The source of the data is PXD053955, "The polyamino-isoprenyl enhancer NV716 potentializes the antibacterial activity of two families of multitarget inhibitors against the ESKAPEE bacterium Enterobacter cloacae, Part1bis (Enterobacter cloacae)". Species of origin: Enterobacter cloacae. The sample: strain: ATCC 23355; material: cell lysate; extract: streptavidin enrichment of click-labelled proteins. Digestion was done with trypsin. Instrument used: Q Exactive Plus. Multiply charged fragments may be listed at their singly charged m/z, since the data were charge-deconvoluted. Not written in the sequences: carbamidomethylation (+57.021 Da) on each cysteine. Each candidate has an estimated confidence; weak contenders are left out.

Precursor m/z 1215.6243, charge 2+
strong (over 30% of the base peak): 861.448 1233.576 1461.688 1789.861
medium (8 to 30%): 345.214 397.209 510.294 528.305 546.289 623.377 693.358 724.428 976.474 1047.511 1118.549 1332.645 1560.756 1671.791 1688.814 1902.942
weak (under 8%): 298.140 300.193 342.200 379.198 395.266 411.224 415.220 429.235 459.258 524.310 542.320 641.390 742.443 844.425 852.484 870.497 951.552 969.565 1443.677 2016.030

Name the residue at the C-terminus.
The residue is lysine (K).

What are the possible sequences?
* EVSVLLTQVEVDAADPAFSNPTK, near certain, 99%

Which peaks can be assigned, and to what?
298.140 b3-H2O; 300.193 internal-SVL; 345.214 y3; 397.209 b4-H2O; 415.220 b4; 459.258 y4; 510.294 b5-H2O; 528.305 b5; 546.289 y5; 623.377 b6-H2O; 641.390 b6; 693.358 y6; 724.428 b7-H2O; 742.443 b7; 844.425 y8-NH3; 852.484 b8-H2O; 861.448 y8; 870.497 b8; 951.552 b9-H2O; 969.565 b9; 976.474 y9; 1047.511 y10; 1118.549 y11; 1233.576 y12; 1332.645 y13; 1443.677 y14-H2O; 1461.688 y14; 1560.756 y15; 1671.791 y16-NH3; 1688.814 y16; 1789.861 y17; 1902.942 y18; 2016.030 y19

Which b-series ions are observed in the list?
b4, b5, b6, b7, b8 and b9.

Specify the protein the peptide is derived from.
Carbamate kinase (WP5S18C02_06420, A0A6S5JF88), residues 103 to 125 (other genes whose proteins hold it: 5).

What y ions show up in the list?
y3, y4, y5, y6, y8, y9, y10, y11, y12, y13, y14, y15, y16, y17, y18 and y19.

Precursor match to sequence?
The deviation from the calculated m/z of 1215.6236 is +0.6 ppm.